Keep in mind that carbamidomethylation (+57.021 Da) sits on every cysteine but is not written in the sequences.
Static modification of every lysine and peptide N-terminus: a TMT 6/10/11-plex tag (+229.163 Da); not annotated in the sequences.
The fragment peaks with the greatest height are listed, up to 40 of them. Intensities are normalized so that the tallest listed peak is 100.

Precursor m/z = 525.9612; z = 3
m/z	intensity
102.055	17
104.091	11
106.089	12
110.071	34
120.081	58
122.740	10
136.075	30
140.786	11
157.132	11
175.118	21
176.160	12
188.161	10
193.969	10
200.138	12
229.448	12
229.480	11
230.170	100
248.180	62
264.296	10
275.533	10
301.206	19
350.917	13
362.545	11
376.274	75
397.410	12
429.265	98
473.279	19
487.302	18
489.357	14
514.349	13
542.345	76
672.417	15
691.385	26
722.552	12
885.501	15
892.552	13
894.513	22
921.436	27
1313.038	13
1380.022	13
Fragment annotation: 175.118: y1, 473.279: y4, 691.385: y6, 921.436: y8, 301.206: b1, 429.265: b2, 542.345: b3, 514.349: a3, 120.081: imm F, 230.170: intact tag
Putative peptide: AQIIDDAFNLAR (99%)
Molecular formula: C67[13C]4H115N18[15N]O21; Monoisotopic mass: 1574.8619 Da; Precursor mass error: -0.1 ppm; Bond coverage: 7 of 11; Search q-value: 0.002; Residues the ladder does not order: A7-F8, N9-A11

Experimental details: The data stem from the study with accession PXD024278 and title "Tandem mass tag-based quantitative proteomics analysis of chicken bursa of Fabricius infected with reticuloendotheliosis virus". Taxonomy: Gallus gallus. Bursa ground in liquid nitrogen, TCA/acetone precipitation, SDS lysis, trypsin digestion, TMT labelling and pooling, high-pH reversed-phase fractionation into 6 fractions; nanoLC (EASY-nLC 1000) Q Exactive Plus DDA. Experimental condition: strain: specific-pathogen-free chicken; material: bursa of Fabricius; fraction: 5. enzyme=trypsin. These are HCD spectra acquired on Q Exactive Plus.